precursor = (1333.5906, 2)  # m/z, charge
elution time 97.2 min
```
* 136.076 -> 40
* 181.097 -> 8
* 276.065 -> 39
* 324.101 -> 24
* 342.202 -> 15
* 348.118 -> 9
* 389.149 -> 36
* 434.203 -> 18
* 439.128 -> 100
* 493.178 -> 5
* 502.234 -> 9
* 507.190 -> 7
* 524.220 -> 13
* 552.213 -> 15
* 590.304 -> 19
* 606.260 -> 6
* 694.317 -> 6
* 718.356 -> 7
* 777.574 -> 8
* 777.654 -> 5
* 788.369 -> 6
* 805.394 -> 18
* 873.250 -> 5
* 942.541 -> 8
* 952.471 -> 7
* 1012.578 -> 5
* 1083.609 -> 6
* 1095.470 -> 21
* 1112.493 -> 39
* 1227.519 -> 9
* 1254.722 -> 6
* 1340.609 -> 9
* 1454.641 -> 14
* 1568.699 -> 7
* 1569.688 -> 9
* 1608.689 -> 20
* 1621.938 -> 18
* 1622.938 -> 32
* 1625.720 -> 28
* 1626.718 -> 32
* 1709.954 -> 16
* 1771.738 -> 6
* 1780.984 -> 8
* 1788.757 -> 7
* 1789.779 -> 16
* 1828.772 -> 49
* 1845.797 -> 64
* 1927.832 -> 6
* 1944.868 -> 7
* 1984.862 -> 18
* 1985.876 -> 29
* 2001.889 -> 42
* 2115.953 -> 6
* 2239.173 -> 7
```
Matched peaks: 434.203 is y4, 590.304 is y5, 718.356 is y6, 805.394 is y7, 952.471 is y8, 1112.493 is y9, 1227.519 is y10, 1340.609 is y11, 1454.641 is y12, 1568.699 is y13, 1625.720 is y14, 1845.797 is y16, 1944.868 is y17, 2001.889 is y18, 324.101 is b2, 439.128 is b3, 552.213 is b4, 788.369 is y7-NH3, 1095.470 is y9-NH3, 1608.689 is y14-NH3, 1771.738 is y15-NH3, 1828.772 is y16-NH3, 1927.832 is y17-NH3, 1984.862 is y18-NH3, 524.220 is a4, 276.065 is internal C[Carbamidomethyl]D, 342.202 is internal DLL, 389.149 is internal C[Carbamidomethyl]DL, 502.234 is internal C[Carbamidomethyl]DLL, 136.076 is imm. Y, 1626.718 is y14 13C, 1985.876 is y18-NH3 13C
Candidate sequences:
- YC[Carbamidomethyl]DLLGVGYGNNLDC[Carbamidomethyl]FSQRPFGN (confidence 99%)
Modified residues: carbamidomethylation on C2 and carbamidomethylation on C15; Chemical formula: C116H168N32O37S2; Theoretical neutral mass: 2665.1690 Da; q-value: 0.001; Taxon: Cajanus cajan; Observed mass: 2665.167 Da; Specificity: one end was not made by the enzyme; Stretches of unproven order: Y1-C2, G8-Y9, P20-N23

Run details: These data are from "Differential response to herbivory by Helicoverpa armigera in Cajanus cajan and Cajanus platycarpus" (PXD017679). The sample was prepared from Cajanus cajan. Sample details: material: leaf. Protease: trypsin. These spectra were measured on Q Exactive HF.